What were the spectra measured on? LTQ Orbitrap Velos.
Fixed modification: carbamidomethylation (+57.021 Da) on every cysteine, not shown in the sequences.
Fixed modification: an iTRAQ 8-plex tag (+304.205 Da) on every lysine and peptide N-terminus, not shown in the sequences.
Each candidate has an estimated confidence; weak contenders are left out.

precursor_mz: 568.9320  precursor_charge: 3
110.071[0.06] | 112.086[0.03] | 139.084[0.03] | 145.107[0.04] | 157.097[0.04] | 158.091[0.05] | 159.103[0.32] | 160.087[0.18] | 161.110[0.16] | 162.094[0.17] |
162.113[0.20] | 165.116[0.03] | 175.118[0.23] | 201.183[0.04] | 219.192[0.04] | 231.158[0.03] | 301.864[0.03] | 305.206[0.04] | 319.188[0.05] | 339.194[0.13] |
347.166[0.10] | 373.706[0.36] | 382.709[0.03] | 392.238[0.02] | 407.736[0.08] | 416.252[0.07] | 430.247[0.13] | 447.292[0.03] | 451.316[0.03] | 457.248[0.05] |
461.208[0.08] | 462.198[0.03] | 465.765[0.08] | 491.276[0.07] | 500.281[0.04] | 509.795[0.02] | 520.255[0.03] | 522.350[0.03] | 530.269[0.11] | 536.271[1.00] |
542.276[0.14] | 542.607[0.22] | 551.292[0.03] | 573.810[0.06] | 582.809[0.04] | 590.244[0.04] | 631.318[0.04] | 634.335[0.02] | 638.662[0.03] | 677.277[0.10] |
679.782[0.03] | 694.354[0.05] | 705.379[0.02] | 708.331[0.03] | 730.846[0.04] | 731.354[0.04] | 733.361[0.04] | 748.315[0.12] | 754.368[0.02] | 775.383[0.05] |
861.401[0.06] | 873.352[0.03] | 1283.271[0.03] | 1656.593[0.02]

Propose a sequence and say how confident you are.
1. RSES[Phospho]IASENGDR (98%)

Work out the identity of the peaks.
175.118 is y1 | 347.166 is y3 | 461.208 is y4 | 590.244 is y5 | 677.277 is y6 | 748.315 is y7 | 861.401 is y8 | 231.158 is b1++ | 339.194 is b3++ | 708.331 is b10++ | 158.091 is y1-NH3 | 373.706 is b4-H3PO4++ | 430.247 is b5-H3PO4++ | 465.765 is b6-H3PO4++ | 573.810 is b8-H3PO4++ | 536.271 is precursor-H3PO4+++ | 112.086 is imm. R-NH3 | 305.206 is cleaved tag

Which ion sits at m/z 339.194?
Assignment for m/z 339.194: b3++, i.e. the first 3 residues (RSE), charge 2+.

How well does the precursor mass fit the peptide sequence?
Referenced to the computed m/z of 568.9334, the error is -2.4 ppm.